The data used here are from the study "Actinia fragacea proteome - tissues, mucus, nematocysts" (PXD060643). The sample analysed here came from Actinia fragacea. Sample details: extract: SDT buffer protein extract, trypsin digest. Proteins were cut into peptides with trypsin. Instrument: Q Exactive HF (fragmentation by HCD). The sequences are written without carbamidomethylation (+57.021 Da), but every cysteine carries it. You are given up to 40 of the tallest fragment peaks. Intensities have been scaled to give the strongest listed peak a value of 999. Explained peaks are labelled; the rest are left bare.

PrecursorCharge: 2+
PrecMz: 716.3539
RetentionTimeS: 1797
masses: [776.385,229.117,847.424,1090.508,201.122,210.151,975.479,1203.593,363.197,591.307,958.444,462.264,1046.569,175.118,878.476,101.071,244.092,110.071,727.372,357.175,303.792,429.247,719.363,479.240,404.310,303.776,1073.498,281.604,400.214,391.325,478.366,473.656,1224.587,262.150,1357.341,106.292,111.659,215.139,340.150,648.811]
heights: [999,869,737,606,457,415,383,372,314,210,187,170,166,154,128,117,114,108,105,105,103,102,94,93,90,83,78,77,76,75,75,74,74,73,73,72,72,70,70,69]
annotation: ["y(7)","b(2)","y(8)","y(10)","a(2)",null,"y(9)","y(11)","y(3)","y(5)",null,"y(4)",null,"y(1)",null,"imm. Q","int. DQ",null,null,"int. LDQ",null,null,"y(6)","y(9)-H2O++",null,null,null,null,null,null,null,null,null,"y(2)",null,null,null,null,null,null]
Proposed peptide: VELDQAGQEVTSR
Conf.: 99%
Mods: none; Elemental formula: C58H98N18O24; Precursor mass error: -4.8 ppm; Cleavages seen: 11 of 12; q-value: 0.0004; Measured neutral mass: 1430.693 Da; Order taken from the database: V1-E2